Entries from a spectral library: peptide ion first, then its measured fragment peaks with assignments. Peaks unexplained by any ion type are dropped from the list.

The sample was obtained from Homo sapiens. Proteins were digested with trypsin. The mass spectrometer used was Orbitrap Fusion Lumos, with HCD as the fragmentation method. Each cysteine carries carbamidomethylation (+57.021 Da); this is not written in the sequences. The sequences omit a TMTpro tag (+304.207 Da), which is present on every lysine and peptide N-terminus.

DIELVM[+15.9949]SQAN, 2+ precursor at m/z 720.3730
187.0712 <4> y2-NH3
204.0977 <7> y2
207.0797 <2> int M[+15.9949]S-CO
216.0977 <12> int SQ
217.0640 <4> int M[+15.9949]S-H2O
235.0745 <7> int M[+15.9949]S
247.1110 <4> int VM[+15.9949]
287.1349 <5> int SQA
314.1458 <3> y3-H2O
315.1297 <2> y3-NH3
345.1225 <5> int M[+15.9949]SQ-H2O
360.1949 <2> int LVM[+15.9949]
363.1331 <10> int M[+15.9949]SQ
420.2417 <11> b1
434.1700 <3> int M[+15.9949]SQA
533.3256 <10> b2
634.3737 <3> a3
662.3677 <64> b3
747.4573 <9> a4
757.4417 <4> b4-H2O
775.4520 <100> b4
846.5248 <7> a5
856.5090 <5> b5-H2O
874.5201 <66> b5
957.5571 <8> b6-CH4SO
1021.5551 <9> b6
1090.5745 <3> b7-H2O
1108.5857 <3> b7
How sure: 99%

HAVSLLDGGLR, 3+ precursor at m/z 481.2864
110.0715 <3> imm(H)
143.1180 <5> int AV-CO
158.0925 <5> y1-NH3
171.1129 <2> int AV
173.1285 <10> int SL-CO
175.1190 <15> y1
187.1078 <2> int VS
201.1234 <4> int SL
221.6406 <100> b1 2+
229.1184 <1> int LD
230.0772 <5> int DGG
240.1344 <2> int AVS-H2O
257.1592 <48> b2 2+
258.1451 <2> int AVS
271.1766 <4> y2-NH3
305.2148 <6> cleaved tag
306.6935 <15> b3 2+
328.1982 <3> y3-NH3
341.2044 <55> b4-H2O 2+
343.1616 <4> int LDGG
345.2248 <2> y3
350.2097 <31> b4 2+
385.2197 <6> y4-NH3
397.7466 <3> b5-H2O 2+
402.2463 <76> y4
406.7518 <2> b5 2+
414.2793 <12> a1
442.2743 <81> b1
485.3165 <5> a2
499.2628 <1> y5-H2O
500.2468 <6> y5-NH3
513.3115 <51> b2
517.2734 <48> y5
584.3853 <2> a3
612.3801 <8> b3
613.3312 <3> y6-NH3
630.3575 <45> y6
681.4016 <9> b4-H2O
699.4119 <9> b4
743.4415 <19> y7
794.4855 <2> b5-H2O
812.4633 <3> y8-H2O
830.4731 <70> y8
929.5417 <11> y9
1000.5788 <5> y10
How sure: 99%

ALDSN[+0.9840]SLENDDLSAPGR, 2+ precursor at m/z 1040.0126
175.1185 <14> y1
305.2138 <14> cleaved tag
312.1660 <34> y3-NH3
329.1926 <43> y3
348.2561 <17> a1
376.2511 <50> b1
400.2295 <18> y4
487.2618 <17> y5
489.3356 <22> b2
600.3456 <100> y6
604.3623 <62> b3
715.3723 <62> y7
806.4222 <27> b5
830.3996 <17> y8
893.4547 <11> b6
927.4128 <6> y9-NH3
944.4427 <19> y9
1006.5398 <10> b7
1073.4825 <8> y10
1135.5830 <13> b8
1273.6000 <50> y12
1274.6029 <71> y12 13C
1364.6486 <8> b10
1388.6260 <6> y13
1475.6604 <46> y14
1479.6746 <16> b11
1480.6780 <27> b11 13C
1590.6887 <10> y15
1703.7715 <9> y16
How sure: 99%

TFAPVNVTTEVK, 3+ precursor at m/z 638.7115
120.0808 <5> imm(F)
169.1334 <4> int PV-CO
183.1126 <2> int VT-H2O
185.0919 <6> int TT-H2O
186.1236 <5> int VN-CO
197.1282 <4> int PV
201.1231 <2> int VT
203.1024 <4> int TT
214.1184 <3> int VN
231.0974 <4> int TE
297.1553 <3> int NVT-H2O
305.2142 <3> cleaved tag
311.1712 <30> int PVN
315.1664 <2> int NVT
406.2625 <4> b1
410.2408 <2> int PVNV
451.3204 <51> y1
550.3887 <42> y2
553.3307 <13> b2
596.3725 <5> a3
624.3679 <100> b3
661.4213 <4> y3-H2O
679.4313 <15> y3
721.4199 <2> b4
762.4680 <2> y4-H2O
780.4787 <21> y4
792.4940 <4> a5
820.4889 <30> b5
881.5261 <18> y5
906.5363 <3> a6
934.5314 <39> b6
1033.5995 <8> b7
How sure: 99%

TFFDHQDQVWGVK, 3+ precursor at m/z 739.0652
110.0711 <33> imm(H)
305.2140 <13> cleaved tag
406.2624 <11> b1
451.3200 <90> y1
476.7462 <15> b5 2+
540.7750 <28> b6 2+
541.2770 <31> b6 2+ 13C
550.3887 <21> y2
553.3299 <12> b2
589.2843 <11> b7-H2O 2+
589.7792 <13> b7-NH3 2+
598.2887 <79> b7 2+
598.7905 <84> b7 2+ 13C
607.4100 <97> y3
653.8079 <15> b8-NH3 2+
662.3182 <85> b8 2+
700.3988 <17> b3
711.8531 <13> b9 2+
793.4894 <100> y4
815.4261 <91> b4
892.5582 <19> y5
952.4866 <28> b5
How sure: 99%